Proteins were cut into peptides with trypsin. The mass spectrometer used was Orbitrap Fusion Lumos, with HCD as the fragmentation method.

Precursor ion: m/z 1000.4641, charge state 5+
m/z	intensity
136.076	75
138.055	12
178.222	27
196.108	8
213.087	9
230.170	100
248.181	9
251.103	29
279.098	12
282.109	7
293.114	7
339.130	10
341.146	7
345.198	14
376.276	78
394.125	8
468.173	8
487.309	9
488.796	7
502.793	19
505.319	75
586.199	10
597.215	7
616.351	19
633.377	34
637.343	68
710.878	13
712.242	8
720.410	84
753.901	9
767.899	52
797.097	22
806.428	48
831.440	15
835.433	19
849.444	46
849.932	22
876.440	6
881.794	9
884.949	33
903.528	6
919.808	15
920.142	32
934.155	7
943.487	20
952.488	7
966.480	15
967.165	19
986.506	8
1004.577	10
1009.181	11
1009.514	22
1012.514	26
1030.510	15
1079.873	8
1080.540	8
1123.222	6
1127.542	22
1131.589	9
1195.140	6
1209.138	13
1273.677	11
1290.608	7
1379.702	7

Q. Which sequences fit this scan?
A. (tmt)-DSGGK(tmt)TPGDFNYAYQK(tmt)PENAAGS(ph)PDEEDYDYESQEK(tmt)
Conf.: 0.98

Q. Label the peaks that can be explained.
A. y1 = 376.28, y2 = 505.32, y3 = 633.38, y4 = 720.41, y5 = 849.44, y6 = 1012.51, y7 = 1127.54, y8 = 1290.61, b1 = 345.20, b5 = 903.53, b6 = 1004.58, b6++ = 502.79, b9 = 1273.68, b9++ = 637.34, b10++ = 710.88, b11++ = 767.90, b13++ = 884.95, b14++ = 966.48, b15++ = 1030.51, b16++ = 1209.14, b16+++ = 806.43, b18+++ = 881.79, b19+++ = 919.81, b20+++ = 943.49, b21+++ = 967.17, y2-H2O = 487.31, y3-NH3 = 616.35, y5-H2O = 831.44, b13-NH3++ = 876.44, int PD = 213.09, int DY-CO = 251.10, int DY = 279.10, int YE = 293.11, int PEN = 341.15, int DYD = 394.13, int PDEED = 586.20, Y immonium = 136.08, intact tag = 230.17, b19+++ iso1 = 920.14

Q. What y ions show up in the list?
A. y1, y2, y3, y4, y5, y6, y7 and y8.